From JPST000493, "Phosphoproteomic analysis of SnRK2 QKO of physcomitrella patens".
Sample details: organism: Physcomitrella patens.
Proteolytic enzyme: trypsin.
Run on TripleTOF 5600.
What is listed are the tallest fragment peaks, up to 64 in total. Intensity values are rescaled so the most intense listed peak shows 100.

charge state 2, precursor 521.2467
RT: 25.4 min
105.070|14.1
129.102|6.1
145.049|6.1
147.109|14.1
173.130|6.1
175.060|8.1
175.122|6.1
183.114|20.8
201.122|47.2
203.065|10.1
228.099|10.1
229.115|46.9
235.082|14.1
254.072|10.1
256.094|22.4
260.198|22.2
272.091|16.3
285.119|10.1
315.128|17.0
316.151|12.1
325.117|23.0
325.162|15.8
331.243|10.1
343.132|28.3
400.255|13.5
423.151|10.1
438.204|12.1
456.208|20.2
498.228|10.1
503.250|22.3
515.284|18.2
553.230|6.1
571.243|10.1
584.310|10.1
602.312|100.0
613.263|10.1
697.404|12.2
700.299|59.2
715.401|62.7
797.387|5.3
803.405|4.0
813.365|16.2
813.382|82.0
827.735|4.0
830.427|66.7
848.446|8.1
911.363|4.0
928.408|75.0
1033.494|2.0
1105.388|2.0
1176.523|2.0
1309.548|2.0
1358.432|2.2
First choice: IDISDS[Phospho]ALK [0.50]; or LDISDS[Phospho]ALK [0.50]
Explained peaks, assuming the first: 129.102 (y1-H2O); 201.122 (a2); 229.115 (b2); 260.198 (y2); 316.151 (internal-DIS); 400.255 (y4-H3PO4); 498.228 (y4); 515.284 (y5-H3PO4); 602.312 (y6-H3PO4); 613.263 (y5); 700.299 (y6); 715.401 (y7-H3PO4); 813.382 (y7); 830.427 (y8-H3PO4); 928.408 (y8)